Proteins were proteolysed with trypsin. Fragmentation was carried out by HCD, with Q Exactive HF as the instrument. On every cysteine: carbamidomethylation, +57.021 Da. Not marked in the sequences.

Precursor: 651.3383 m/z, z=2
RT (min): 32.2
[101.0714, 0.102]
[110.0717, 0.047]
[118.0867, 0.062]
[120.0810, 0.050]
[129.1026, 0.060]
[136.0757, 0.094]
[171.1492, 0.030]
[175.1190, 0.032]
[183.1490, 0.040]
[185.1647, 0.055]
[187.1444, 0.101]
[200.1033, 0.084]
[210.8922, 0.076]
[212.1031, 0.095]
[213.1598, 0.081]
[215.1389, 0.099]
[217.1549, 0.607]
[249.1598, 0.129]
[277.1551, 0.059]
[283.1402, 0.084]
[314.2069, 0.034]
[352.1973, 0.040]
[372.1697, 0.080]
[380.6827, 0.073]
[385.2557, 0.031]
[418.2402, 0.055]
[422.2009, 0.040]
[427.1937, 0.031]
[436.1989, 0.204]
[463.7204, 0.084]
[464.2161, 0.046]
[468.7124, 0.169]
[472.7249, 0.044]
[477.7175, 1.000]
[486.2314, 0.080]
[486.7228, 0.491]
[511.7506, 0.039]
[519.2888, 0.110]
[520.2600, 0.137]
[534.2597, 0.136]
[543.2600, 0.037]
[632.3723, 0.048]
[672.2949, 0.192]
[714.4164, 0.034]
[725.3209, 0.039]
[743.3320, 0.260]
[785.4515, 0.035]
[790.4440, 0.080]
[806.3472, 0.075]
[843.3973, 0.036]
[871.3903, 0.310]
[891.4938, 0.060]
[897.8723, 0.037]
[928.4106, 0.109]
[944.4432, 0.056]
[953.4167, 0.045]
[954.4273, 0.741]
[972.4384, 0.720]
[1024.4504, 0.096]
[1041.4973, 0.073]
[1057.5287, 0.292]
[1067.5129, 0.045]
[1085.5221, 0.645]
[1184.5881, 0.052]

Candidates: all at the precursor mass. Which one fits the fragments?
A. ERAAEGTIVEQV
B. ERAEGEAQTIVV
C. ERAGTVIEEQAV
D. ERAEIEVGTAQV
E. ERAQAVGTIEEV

Best fit: B
A count of matched b and y ions gives 2 for A, 12 for B, 2 for C, 3 for D and 2 for E.

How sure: 0.99
Ions assigned:
- b_9-H2O^2, 477.72
- b_9-H2O, 954.43
- b_9, 972.44
- b_10, 1085.52
- y_2, 217.15
- b_9^2, 486.72
- b_8, 871.39
- a_10, 1057.53
- b_7, 743.33
- b_8^2, 436.20
- b_6, 672.29
- b_10-H2O^2, 534.26
- immonium Q, 101.07
- TI-CO internal, 187.14
- TI internal, 215.14
- AQ internal, 200.10
- IV internal, 213.16
- b_7^2, 372.17
- b_4, 486.23
- y_1, 118.09
- a_9, 944.44
- IV-CO internal, 185.16
- b_11, 1184.59
- b_10-H2O, 1067.51
- b_7-H2O, 725.32
- a_8, 843.40
- TIV internal, 314.21
- b_8-H2O^2, 427.19